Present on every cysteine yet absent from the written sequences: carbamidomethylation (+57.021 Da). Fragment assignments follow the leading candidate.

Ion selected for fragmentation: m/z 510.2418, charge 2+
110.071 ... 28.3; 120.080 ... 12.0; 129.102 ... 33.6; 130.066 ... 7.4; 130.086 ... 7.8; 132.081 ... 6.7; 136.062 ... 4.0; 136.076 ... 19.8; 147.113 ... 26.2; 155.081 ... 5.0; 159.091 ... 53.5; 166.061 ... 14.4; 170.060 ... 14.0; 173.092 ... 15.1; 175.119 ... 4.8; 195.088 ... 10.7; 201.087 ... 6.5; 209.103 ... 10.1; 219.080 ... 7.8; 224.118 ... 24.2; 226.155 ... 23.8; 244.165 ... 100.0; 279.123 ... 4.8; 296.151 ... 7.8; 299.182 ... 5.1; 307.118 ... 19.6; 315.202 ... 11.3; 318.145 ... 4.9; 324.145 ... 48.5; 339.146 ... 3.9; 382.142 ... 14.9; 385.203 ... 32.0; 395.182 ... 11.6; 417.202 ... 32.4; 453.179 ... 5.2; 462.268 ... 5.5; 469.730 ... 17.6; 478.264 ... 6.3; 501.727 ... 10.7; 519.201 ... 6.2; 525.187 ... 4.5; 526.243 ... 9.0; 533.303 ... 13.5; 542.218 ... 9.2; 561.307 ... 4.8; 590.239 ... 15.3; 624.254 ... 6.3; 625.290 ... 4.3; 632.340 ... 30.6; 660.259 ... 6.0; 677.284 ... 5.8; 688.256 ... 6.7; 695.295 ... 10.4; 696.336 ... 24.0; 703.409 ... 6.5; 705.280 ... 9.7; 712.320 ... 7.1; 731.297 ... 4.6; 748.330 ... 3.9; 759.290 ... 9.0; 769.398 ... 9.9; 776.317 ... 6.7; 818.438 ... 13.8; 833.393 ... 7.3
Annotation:
ion	m/z
y1 +K	147.113
y2 +P	244.165
y3 +A	315.202
y4 +Y	478.264
y6 +AM(+15.99)	696.336
y7 +H	833.393
y7(2+)	417.202
b2 +WH	324.145
b3 +A	395.182
b4 +M(+15.99)	542.218
b5 +Y	705.280
b6 +A	776.317
y1-H2O	129.102
y1-NH3	130.086
y2-H2O	226.155
y6-CH4SO	632.340
y7-CH4SO	769.398
y7-CH4SO(2+)	385.203
b6-CH4SO	712.320
a2	296.151
a5	677.284
p-NH3(2+)	501.727
int(HA)	209.103
int(AM(+15.99))	219.080
int(AM(+15.99)Y)	382.142
int(AM(+15.99)YA)	453.179
int(HAM(+15.99)Y)	519.201
Imm-H	110.071
Imm-Y	136.076
Imm-W	159.091
Candidate peptides:
#1 WHAM(+15.99)YAPK, probability 0.99
PTMs: oxidation on M4; Chemical formula: C48H66N12O11S; Calculated monoisotopic mass: 1018.4695 Da; Precursor mass error: -0.4 ppm; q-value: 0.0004; Protein: Extra-cytoplasmic Solute Receptor (bug, Q1LS60); Residues: 253-260; Taxon: Cupriavidus metallidurans; Order taken from the database: none

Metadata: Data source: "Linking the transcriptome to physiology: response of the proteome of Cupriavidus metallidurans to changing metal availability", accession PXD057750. The biological material was derived from Cupriavidus metallidurans CH34. Recorded for this sample: medium: Tris-buffered mineral salt medium with sodium gluconate. Proteins were subjected to digestion with trypsin. Instrument: Orbitrap Exploris 480 (fragmentation by HCD).